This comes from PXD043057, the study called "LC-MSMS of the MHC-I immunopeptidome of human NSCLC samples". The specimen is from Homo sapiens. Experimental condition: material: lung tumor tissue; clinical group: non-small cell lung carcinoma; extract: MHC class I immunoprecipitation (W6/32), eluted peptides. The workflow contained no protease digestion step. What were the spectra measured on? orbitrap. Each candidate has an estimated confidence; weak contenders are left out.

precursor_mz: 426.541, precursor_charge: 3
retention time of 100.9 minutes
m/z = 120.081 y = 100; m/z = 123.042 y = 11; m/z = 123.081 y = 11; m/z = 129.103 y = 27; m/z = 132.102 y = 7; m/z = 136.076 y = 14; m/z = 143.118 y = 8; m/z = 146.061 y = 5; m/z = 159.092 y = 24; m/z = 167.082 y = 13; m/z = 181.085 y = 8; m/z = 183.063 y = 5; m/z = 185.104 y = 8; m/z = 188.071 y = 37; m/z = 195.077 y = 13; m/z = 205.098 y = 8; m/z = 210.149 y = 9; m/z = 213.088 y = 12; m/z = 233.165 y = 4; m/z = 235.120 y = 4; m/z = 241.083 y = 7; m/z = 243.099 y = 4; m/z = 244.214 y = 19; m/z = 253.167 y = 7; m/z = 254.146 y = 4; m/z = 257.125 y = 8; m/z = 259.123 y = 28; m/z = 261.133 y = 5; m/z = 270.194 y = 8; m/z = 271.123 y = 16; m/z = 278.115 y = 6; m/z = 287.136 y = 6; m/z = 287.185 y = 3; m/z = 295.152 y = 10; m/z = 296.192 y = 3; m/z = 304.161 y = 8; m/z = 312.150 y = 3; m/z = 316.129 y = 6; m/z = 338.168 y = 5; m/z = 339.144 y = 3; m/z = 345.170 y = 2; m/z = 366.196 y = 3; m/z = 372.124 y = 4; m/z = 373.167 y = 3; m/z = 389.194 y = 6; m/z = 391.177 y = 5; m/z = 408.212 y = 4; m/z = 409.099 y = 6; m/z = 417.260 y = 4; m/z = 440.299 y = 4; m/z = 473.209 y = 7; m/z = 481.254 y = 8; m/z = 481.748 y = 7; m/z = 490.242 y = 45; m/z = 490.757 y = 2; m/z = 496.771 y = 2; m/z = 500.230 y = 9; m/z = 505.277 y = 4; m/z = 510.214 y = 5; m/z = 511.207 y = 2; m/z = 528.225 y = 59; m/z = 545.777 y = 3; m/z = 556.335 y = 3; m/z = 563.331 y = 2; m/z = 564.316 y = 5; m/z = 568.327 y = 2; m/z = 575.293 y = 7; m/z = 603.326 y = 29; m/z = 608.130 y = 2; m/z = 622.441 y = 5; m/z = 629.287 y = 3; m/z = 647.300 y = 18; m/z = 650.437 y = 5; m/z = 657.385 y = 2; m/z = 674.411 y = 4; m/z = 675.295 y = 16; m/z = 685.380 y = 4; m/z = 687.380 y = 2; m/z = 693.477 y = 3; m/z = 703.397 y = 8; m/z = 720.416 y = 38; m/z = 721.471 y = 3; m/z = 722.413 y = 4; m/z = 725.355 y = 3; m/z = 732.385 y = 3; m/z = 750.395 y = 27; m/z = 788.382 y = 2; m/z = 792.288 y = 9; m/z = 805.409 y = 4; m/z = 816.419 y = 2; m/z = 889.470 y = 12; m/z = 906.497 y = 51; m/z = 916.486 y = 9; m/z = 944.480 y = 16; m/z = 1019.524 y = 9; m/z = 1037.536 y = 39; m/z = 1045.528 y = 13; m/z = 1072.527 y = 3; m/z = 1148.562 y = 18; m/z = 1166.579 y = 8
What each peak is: y1 at 205.098 | y3 at 490.242 | y4 at 603.326 | y5 at 750.395 | y6 at 906.497 | y7 at 1037.536 | y8 at 1166.579 | b2 at 241.083 | b3 at 372.124 | b4 at 528.225 | b5 at 675.295 | b6 at 788.382 | b7 at 944.480 | y2-H2O at 316.129 | y5-H2O at 732.385 | y6-NH3 at 889.470 | y7-H2O at 1019.524 | y8-H2O at 1148.562 | b4-H2O at 510.214 | a2 at 213.088 | a4 at 500.230 | a5 at 647.300 | a7 at 916.486 | int(LR) at 270.194 | int(RFL) at 417.260 | immonium F at 120.081 | immonium W at 159.092
ID: [-17.0265]-QEMRFLREW (confidence 0.99)
Modified residues: cyclisation to pyroglutamate on the N-terminus
Calculated monoisotopic mass: 1276.6023 Da
Intensity explained: 51%
Cleavages seen: 8 of 8
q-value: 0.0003
Organism: Homo sapiens
Measured neutral mass: 1276.601 Da